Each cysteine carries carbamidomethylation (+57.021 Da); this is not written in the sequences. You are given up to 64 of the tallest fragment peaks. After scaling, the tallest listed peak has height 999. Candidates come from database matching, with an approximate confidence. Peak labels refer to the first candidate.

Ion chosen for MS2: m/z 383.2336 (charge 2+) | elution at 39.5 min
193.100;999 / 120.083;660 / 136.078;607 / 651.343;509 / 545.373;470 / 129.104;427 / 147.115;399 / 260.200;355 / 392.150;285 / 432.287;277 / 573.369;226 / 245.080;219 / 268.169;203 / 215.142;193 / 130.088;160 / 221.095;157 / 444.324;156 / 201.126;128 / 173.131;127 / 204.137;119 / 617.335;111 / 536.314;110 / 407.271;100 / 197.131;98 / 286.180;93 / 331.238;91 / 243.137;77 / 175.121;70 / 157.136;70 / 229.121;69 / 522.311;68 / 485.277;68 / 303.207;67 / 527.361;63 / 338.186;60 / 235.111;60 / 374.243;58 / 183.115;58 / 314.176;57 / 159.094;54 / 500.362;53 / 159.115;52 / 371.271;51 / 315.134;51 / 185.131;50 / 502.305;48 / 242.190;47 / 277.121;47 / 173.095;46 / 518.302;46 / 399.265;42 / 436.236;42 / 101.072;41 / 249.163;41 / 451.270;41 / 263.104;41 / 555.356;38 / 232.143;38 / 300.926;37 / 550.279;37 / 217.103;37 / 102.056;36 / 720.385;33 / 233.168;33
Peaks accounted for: {"147.12": "y1+", "260.20": "y2+", "331.24": "y3+", "432.29": "y4+", "545.37": "y5+", "221.10": "b2+", "129.10": "y1-H2O+", "130.09": "y1-NH3+", "242.19": "y2-H2O+", "527.36": "y5-H2O+", "193.10": "a2+", "268.17": "int LTA-H2O", "286.18": "int LTA", "399.27": "int LTAI", "136.08": "immonium Y"}
Top hit: GYLTAIK (prob. 0.99)
Calculated monoisotopic mass: 764.4432 Da | Precursor mass error: +12.3 ppm | Intensity explained: 48% | Backbone bonds with an ion: 5 of 6 | From protein: Protein YjdM (RAK27_14965, A0AAW9K8Z7) | Position in protein: 69-75 | Observed mass: 764.453 Da | Residues the ladder does not order: G1-Y2

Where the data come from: Experimental condition: material: bacterial cells; medium: meat simulation medium; time: exponential growth phase. Peptides were produced with trypsin as the protease. The spectra come from Q Exactive HF-X, and fragmentation was by HCD.